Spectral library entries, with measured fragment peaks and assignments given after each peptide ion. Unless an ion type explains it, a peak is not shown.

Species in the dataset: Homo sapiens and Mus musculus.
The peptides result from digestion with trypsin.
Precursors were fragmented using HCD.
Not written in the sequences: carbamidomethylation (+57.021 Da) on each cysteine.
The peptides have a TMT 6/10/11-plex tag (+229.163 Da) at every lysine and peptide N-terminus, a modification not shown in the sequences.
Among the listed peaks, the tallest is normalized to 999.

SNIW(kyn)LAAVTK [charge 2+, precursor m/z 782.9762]
230.169 ... 999 tag ion | 376.275 ... 345 y1 |
431.245 ... 344 b2 | 734.403 ... 323 b4 |
477.324 ... 273 y2 | 718.467 ... 241 y5 |
516.334 ... 186 a3 | 317.201 ... 182 b1 |
918.522 ... 167 b6 | 544.331 ... 163 b3 |
576.395 ... 154 y3 | 847.485 ... 150 b5 |
647.428 ... 133 y4 | 989.560 ... 118 b7 |
403.248 ... 65 a2 | 1021.635 ... 62 y7 |
289.205 ... 54 a1
Conf.: strong

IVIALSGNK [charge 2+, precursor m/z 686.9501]
230.170 ... 999 tag ion | 343.255 ... 442 b1 |
442.324 ... 396 b2 | 818.497 ... 267 y6 |
315.260 ... 261 a1 | 634.374 ... 232 y4 |
1030.652 ... 223 y8 | 626.446 ... 211 b4 |
555.410 ... 192 b3 | 931.586 ... 166 y7 |
376.276 ... 158 y1 | 747.460 ... 141 y5 |
547.343 ... 118 y3 | 739.534 ... 100 b5 |
414.328 ... 58 a2 | 490.317 ... 46 y2 |
826.562 ... 46 b6
Conf.: very strong

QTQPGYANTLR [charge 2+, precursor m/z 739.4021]
230.170 ... 999 tag ion | 891.468 ... 466 y8 |
587.336 ... 423 b3 | 358.229 ... 393 b1 |
175.118 ... 300 y1 | 1120.575 ... 270 y10 |
330.234 ... 260 a1 | 459.276 ... 172 b2 |
741.410 ... 168 b5 | 730.891 ... 154 parent-NH3(2+) |
904.465 ... 143 b6 | 559.341 ... 135 a3 |
288.203 ... 119 y2 | 874.445 ... 118 y8-NH3 |
975.505 ... 91 b7 | 486.265 ... 83 y4-NH3 |
318.145 ... 67 internal PGY | 730.395 ... 67 parent-H2O(2+) |
431.282 ... 67 a2 | 876.482 ... 64 a6 |
1089.549 ... 64 b8 | 1019.525 ... 60 y9 |
389.182 ... 59 internal PGYA | 136.075 ... 57 imm(Y) |
574.334 ... 57 y5 | 569.326 ... 54 b3-H2O |
216.097 ... 54 internal NT | 158.091 ... 51 y1-NH3 |
271.175 ... 50 y2-NH3 | 1002.505 ... 44 y9-NH3 |
441.271 ... 44 b2-H2O | 794.418 ... 33 y7
Conf.: very strong